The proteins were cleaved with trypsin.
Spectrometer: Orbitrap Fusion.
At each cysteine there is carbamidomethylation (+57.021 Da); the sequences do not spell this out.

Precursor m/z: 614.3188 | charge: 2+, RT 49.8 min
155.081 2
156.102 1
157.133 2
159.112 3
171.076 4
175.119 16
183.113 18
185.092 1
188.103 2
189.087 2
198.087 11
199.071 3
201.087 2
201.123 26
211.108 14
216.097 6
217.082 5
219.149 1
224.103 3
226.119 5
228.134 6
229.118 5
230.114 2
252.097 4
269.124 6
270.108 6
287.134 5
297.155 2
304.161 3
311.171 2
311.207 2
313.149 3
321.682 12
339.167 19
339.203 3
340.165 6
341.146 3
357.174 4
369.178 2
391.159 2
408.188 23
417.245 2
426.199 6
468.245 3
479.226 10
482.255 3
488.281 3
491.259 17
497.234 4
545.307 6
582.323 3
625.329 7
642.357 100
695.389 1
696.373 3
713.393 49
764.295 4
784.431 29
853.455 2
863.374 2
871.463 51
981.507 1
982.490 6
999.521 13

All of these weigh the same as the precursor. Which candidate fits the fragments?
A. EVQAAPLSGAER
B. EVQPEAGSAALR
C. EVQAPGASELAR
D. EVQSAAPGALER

Select D (EVQSAAPGALER).

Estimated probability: 99%
Fragment matches: 155.08 internal PG | 175.12 y1 | 188.10 internal QS-CO | 198.09 internal QS-H2O | 201.12 a2 | 211.11 b2-H2O | 216.10 internal QS | 226.12 internal APG | 228.13 internal VQ | 229.12 b2 | 230.11 internal SAA | 287.13 y2-NH3 | 297.16 internal AAPG | 304.16 y2 | 321.68 y6(2+) | 339.17 b3-H2O | 339.20 internal PGAL | 357.17 b3 | 417.25 y3 | 426.20 b4-H2O | 468.25 internal PGALE | 488.28 y4 | 491.26 y10-H2O(2+) | 497.23 b5-H2O | 545.31 y5 | 625.33 y6-NH3 | 642.36 y6 | 695.39 y7-H2O | 696.37 y7-NH3 | 713.39 y7 | 784.43 y8 | 853.46 y9-H2O | 871.46 y9 | 981.51 y10-H2O | 982.49 y10-NH3 | 999.52 y10